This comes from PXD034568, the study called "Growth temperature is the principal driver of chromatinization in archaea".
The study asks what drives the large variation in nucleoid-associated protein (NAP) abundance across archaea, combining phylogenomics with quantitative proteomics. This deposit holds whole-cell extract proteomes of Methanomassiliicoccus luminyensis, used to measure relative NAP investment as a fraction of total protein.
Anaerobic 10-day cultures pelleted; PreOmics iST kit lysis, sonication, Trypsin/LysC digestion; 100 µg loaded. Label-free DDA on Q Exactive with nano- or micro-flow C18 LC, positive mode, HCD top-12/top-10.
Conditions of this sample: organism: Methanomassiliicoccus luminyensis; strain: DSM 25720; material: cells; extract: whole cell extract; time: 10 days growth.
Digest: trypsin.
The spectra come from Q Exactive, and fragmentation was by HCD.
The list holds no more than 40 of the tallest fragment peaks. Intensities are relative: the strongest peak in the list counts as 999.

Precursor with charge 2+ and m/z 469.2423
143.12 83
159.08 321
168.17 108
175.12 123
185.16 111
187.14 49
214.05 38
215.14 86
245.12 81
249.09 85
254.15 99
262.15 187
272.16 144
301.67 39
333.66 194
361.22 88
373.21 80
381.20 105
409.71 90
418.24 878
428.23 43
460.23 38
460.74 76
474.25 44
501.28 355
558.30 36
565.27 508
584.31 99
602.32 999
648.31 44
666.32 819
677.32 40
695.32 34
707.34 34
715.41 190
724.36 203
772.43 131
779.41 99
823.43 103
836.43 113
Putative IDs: {"TGLTM[Oxidation]GVSR": 0.99}
PTMs: oxidation on M5
Formula: C37H68N12O14S
Theoretical neutral mass: 936.4699 Da
Precursor error: +0.2 ppm
Share of listed intensity explained: 85%
Cleavages seen: 8 of 8
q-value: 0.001
Residues whose order the peaks leave open: none
Identified fragments:
y1 175.12
y2 262.15
y3 361.22
y4 418.24
y5 565.27
y6 666.32
y6^2+ 333.66
y7 779.41
y8 836.43
b2 159.08
b3 272.16
b4 373.21
y2-NH3 245.12
y5-CH4SO 501.28
y6-CH4SO 602.32
y6-H2O 648.31
y6-CH4SO^2+ 301.67
y7-CH4SO 715.41
y7-H2O^2+ 381.20
y8-CH4SO 772.43
y8-H2O^2+ 409.71
b3-H2O 254.15
precursor-H2O^2+ 460.23
internal LT-CO 187.14
internal LT 215.14
internal TM[Oxidation] 249.09